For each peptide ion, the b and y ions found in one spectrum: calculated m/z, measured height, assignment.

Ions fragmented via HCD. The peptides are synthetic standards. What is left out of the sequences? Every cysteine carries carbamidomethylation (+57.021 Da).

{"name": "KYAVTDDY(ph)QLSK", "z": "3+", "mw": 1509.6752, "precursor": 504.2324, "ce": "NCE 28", "mz": [147.113,234.145,347.229,363.203,417.176,462.271,475.287,525.213,563.319,678.346,718.317,793.373,833.344,948.371,1049.419,1164.461], "ab": [83,90,44,33,9,100,44,8,11,13,64,30,56,58,9,10], "assignment": ["y1","y2","y3","b3","y6(2+)","b4","y4","y8(2+)","b5","b6","y5","b7","y6","y7","y8","b9"]}

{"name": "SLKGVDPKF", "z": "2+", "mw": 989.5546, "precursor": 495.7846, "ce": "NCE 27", "mz": [166.086,201.123,294.181,329.218,386.240,391.234,395.727,413.245,485.308,506.261,600.335,662.351,697.388,790.446,825.483], "ab": [3,3,8,3,3,96,10,4,8,1,100,11,3,8,2], "assignment": ["y1","b2","y2","b3","b4","y3","y7(2+)","b8(2+)","b5","y4","b6","y6","b7","y7","b8"]}

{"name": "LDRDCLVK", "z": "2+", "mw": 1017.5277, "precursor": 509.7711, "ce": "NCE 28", "mz": [147.113,229.118,246.181,330.642,359.265,385.219,387.184,395.716,436.718,453.229,500.246,519.296,634.323,660.277,773.361,790.424,872.429,905.451], "ab": [68,2,24,13,1,3,11,27,2,5,21,13,3,45,100,1,87,3], "assignment": ["y1","b2","y2","b5(2+)","y3","b3","b6(2+)","y6(2+)","b7(2+)","y7(2+)","b4","y4","y5","b5","b6","y6","b7","y7"]}

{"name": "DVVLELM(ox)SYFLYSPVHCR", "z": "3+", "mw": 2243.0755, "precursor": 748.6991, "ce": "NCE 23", "mz": [175.119,215.103,314.171,378.185,427.255,459.716,516.258,556.298,589.792,668.330,669.382,671.324,714.840,755.362,788.358,844.900,909.421,918.425,965.963,1015.497,1065.031,1178.578], "ab": [1,47,48,1,12,1,1,10,1,4,2,3,9,8,26,46,82,4,100,44,2,2], "assignment": ["y1","b2","b3","y6(2+)","b4","y7(2+)","y8(2+)","b5","y9(2+)","y5","b6","y10(2+)","y11(2+)","y6","y12(2+)","y13(2+)","y14(2+)","y7","y15(2+)","y16(2+)","y17(2+)","y9"]}

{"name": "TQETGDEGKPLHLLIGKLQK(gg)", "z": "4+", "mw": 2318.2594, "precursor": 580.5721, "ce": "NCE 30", "mz": [131.081,195.111,230.114,261.156,359.156,389.214,400.753,431.874,469.569,502.298,507.263,513.837,520.331,563.345,582.367,601.688,620.695,630.393,647.307,654.377,687.415,697.392,703.849,740.078,751.482,779.993,800.499,844.515,902.028,913.583,930.539,981.063,1026.667], "ab": [3,2,91,26,15,7,4,21,15,13,8,4,5,7,9,8,14,17,23,44,86,100,6,6,5,18,79,7,7,49,21,5,13], "assignment": ["y1(2+)","y2(2+)","b2","y1","b3","y2","y6(2+)","b12(3+)","b13(3+)","y3","b14(3+)","y8(2+)","y13(3+)","y14(3+)","y9(2+)","y15(3+)","y16(3+)","y4","b12(2+)","y17(3+)","y5","y18(3+)","b13(2+)","y19(3+)","y12(2+)","y13(2+)","y6","y14(2+)","y15(2+)","y7","y16(2+)","y17(2+)","y8"]}

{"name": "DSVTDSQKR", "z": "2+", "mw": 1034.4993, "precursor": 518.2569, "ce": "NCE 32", "mz": [175.119,203.066,302.135,303.214,317.169,367.693,403.182,417.227,460.743,518.305,633.331,734.379,833.448], "ab": [26,16,6,4,4,16,5,14,8,100,37,96,13], "assignment": ["y1","b2","b3","y2","y5(2+)","y6(2+)","b4","y7(2+)","y8(2+)","y4","y5","y6","y7"]}

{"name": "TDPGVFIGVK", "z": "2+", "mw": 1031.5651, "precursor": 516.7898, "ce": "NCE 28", "mz": [147.113,217.082,303.203,408.753,466.266,563.355,662.424,719.445,816.498], "ab": [1,11,1,100,1,4,2,7,23], "assignment": ["y1","b2","y3","y8(2+)","y9(2+)","y5","y6","y7","y8"]}

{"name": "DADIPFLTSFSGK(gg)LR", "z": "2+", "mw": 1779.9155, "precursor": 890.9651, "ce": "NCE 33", "mz": [175.119,187.071,288.203,302.098,415.182,512.235,530.341,561.817,587.362,635.351,659.304,674.394,683.878,740.420,821.463,908.495,1009.543,1122.627,1269.695,1366.748], "ab": [4,18,3,93,6,3,1,2,8,1,5,15,27,2,16,31,52,29,14,100], "assignment": ["y1","b2","y2","b3","b4","b5","y3","y9(2+)","y4","y10(2+)","b6","y5","y11(2+)","y12(2+)","y6","y7","y8","y9","y10","y11"]}

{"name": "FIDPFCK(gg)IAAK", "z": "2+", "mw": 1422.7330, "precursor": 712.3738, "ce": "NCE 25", "mz": [147.113,218.150,261.160,289.187,376.187,402.271,476.258,524.784,582.298,620.308,638.840,644.409,780.339,804.440,951.508,1022.476,1048.561,1135.560,1163.588,1206.598,1277.635], "ab": [6,7,23,9,37,4,4,100,84,1,7,4,2,11,6,2,69,5,58,3,4], "assignment": ["y1","y2","b2","y3","b3","y4","y7(2+)","y8(2+)","y9(2+)","b5","y10(2+)","y5","b6","y6","y7","b7","y8","b8","y9","b9","b10"]}

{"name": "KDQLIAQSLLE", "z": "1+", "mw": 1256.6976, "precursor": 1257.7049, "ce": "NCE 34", "mz": [244.129,261.145,372.188,461.261,485.272,598.356,669.393,797.452,884.484,886.524,997.568,1110.652], "ab": [37,5,23,4,50,100,62,47,40,4,53,40], "assignment": ["b2","y2","b3","y4","b4","b5","b6","b7","b8","y8","b9","b10"]}

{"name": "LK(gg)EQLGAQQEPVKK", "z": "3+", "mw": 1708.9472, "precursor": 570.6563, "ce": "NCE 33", "mz": [147.113,236.168,275.208,307.169,356.229,363.711,364.719,374.276,392.222,427.740,428.748,464.267,471.329,485.272,491.769,492.777,549.319,555.799,600.372,613.330,620.320,677.870,726.414,728.430,782.428,783.436,798.939,854.473,856.489,927.526,982.532,984.547,1097.631,1110.590,1239.633], "ab": [25,5,33,7,15,6,3,5,14,8,9,13,100,13,5,21,14,4,31,56,4,36,21,51,1,34,26,25,30,16,9,37,10,1,3], "assignment": ["y1","y4(2+)","y2","b4(2+)","b2","b5(2+)","y6(2+)","y3","b6(2+)","b7(2+)","y7(2+)","y8(2+)","y4","b3","b8(2+)","y9(2+)","y10(2+)","b9(2+)","y5","b4","b10(2+)","y12(2+)","b5","y6","b13(2+)","b6","y13(2+)","b7","y7","y8","b8","y9","y10","b9","b10"]}